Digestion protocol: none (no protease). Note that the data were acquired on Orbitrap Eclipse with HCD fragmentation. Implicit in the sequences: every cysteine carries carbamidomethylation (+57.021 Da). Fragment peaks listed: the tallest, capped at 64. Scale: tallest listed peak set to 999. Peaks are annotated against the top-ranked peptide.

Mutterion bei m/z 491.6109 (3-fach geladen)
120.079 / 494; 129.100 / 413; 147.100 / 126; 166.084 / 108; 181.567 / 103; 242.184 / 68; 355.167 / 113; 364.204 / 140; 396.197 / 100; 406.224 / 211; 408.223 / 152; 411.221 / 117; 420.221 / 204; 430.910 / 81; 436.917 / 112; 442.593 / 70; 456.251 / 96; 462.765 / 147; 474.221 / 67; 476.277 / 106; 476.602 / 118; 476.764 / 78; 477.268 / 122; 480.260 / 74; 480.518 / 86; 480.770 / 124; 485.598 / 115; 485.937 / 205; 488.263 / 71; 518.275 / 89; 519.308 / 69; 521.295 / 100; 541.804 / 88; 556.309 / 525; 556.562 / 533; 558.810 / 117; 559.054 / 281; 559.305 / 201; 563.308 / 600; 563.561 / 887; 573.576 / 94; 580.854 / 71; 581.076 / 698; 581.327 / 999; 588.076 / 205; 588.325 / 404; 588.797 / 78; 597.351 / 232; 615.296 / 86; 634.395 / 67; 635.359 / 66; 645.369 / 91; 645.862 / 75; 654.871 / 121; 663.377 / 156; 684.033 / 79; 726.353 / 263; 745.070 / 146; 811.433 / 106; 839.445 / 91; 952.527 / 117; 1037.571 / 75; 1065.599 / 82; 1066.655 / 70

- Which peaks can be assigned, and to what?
  166.084 → y1 +F
408.223 → y3 +KN
634.395 → y5 +II
726.353 → b6
839.445 → b7 +I
420.221 → b7(2+)
952.527 → b8 +I
476.764 → b8(2+)
1065.599 → b9 +I
597.351 → b10(2+) +K
355.167 → b6-NH3(2+)
411.221 → b7-H2O(2+)
645.369 → b11-H2O(2+)
645.862 → b11-NH3(2+)
485.937 → precursor-NH3(3+)
120.079 → F immonium

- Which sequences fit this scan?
  [-17.0265]-QDNTRKIIIKNF
How sure: confident, 99%

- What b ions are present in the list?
  b6, b7, b8, b9 and b10.